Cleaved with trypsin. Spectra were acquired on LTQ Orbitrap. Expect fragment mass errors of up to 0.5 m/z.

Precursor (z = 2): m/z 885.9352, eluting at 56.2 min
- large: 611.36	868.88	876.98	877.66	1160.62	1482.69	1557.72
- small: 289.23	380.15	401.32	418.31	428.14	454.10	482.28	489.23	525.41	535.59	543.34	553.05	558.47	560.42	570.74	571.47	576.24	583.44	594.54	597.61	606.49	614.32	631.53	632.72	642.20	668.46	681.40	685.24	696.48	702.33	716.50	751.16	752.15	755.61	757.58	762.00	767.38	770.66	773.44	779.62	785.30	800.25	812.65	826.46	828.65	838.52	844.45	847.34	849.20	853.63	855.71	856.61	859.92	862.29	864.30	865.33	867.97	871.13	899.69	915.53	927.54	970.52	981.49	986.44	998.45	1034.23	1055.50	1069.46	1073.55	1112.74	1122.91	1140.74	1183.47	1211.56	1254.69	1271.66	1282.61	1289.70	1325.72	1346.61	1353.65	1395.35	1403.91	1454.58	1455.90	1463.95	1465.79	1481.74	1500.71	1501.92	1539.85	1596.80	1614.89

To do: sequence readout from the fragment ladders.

Precursor record: m/z 885.9352 | charge 2+ | neutral mass 1769.856 Da.

Beginning at water plus a proton (19.018), read the y ions from the C-terminus:
y 289.23: +270.21 = a gap consistent with N + R
y 418.31: +129.08 = E
y 489.23: +70.92 = A
y 560.42: +71.19 = A
y 631.53: +71.11 = A
y 702.33: +70.80 = A
y 773.44: +71.11 = A
y 844.45: +71.01 = A
y 915.53: +71.08 = A
y 986.44: +70.91 = A
y 1073.55: +87.11 = S
y 1160.62: +87.07 = S
y 1289.70: +129.08 = E
y 1346.61: +56.91 = G
y 1500.71: +154.10 = a gap consistent with G + P
y 1557.72: +57.01 = G
From the last y ion to the intact peptide (MH+): 213.14 = a gap consistent with G + R, or N + V

b series, N-terminal residue first, counted from a proton (1.007):
b 482.28: +481.27 = an unread stretch
b 611.36: +129.08 = E
b 785.30: +173.94 = a gap consistent with A + C, or S + S
b 856.61: +71.31 = A
b 927.54: +70.93 = A
b 998.45: +70.91 = A
b 1069.46: +71.01 = A
b 1140.74: +71.28 = A
b 1211.56: +70.82 = A
b 1282.61: +71.05 = A
b 1353.65: +71.04 = A
b 1482.69: +129.04 = E
b 1596.80: +114.11 = a gap consistent with N, or G + G
End of the b ladder to MH+ - H2O: 156.05 = R

Combined: (213.14 Da)G(154.10 Da)GESSAAAAAAAAE(114.11 Da)R. These steps give only the mass of each gap.

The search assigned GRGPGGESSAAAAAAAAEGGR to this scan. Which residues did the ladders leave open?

GR accounts for the 213.14 gap (calc. 213.123).
PG accounts for the 154.10 gap (calc. 154.074).
GG accounts for the 114.11 gap (calc. 114.043).
The whole peptide comes to 1769.840 Da, against 1769.856 measured.

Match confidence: 90%
What each peak is:
  289.23 y3
  418.31 y4
  482.28 b6
  489.23 y5
  543.34 y6-NH3
  560.42 y6
  583.44 a7
  611.36 b7
  614.32 y7-NH3
  631.53 y7
  632.72 y7 isotope
  681.40 b8-NH3
  702.33 y8
  767.38 b9-H2O
  773.44 y9
  785.30 b9
  826.46 y10-H2O
  838.52 b10-H2O
  844.45 y10
  856.61 b10
  876.98 precursor-H2O^2+
  915.53 y11
  927.54 b11
  970.52 a12
  981.49 b12-NH3
  986.44 y12
  998.45 b12
  1055.50 y13-H2O
  1069.46 b13
  1073.55 y13
  1140.74 b14
  1160.62 y14
  1211.56 b15
  1254.69 a16
  1271.66 y15-H2O
  1282.61 b16
  1289.70 y15
  1325.72 a17
  1346.61 y16
  1353.65 b17
  1482.69 b18
  1500.71 y18
  1557.72 y19
  1596.80 b20